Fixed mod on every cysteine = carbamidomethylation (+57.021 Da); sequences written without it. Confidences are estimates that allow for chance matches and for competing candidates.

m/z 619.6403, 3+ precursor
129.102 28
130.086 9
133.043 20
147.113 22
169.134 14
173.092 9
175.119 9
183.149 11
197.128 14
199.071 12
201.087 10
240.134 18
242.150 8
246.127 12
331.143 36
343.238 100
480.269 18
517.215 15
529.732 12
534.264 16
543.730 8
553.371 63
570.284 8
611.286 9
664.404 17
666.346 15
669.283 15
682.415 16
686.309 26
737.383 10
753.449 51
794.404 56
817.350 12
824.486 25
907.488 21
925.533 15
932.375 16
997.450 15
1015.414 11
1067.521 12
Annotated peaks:
147.11 → y1 +K
553.37 → y5
682.42 → y6 +E
753.45 → y7 +A
824.49 → y8 +A
925.53 → y9 +T
686.31 → b6
817.35 → b7 +M
932.38 → b8 +D
517.22 → b9^2+ +T
129.10 → y1-H2O
130.09 → y1-NH3
664.40 → y6-H2O
240.13 → b2-NH3
669.28 → b6-NH3
1015.41 → b9-H2O
543.73 → b10-H2O^2+
169.13 → int. PV-CO
173.09 → int. TA
197.13 → int. PV
201.09 → int. AE
Interpretation: KQEEGNMDTAAEPIPVK
Est. probability: 0.99
Lower-ranked matches: nothing close
Modified residues: none
Calculated mass: 1855.8986 Da
Share of listed intensity explained: 51%
Bonds covered: 8 of 16
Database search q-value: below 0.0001
Source protein: Nuclear autoantigenic sperm protein (NEMVEDRAFT_v1g245662, A7SJG6)
Protein positions: 396-412
Species: Nematostella vectensis
Measured neutral mass: 1855.899 Da
Residues the ladder does not order: K1-N6, P13-V16

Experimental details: The sample derives from Nematostella vectensis. Proteins were cut into peptides with trypsin. Instrument used: Q Exactive. Fragmentation used: HCD.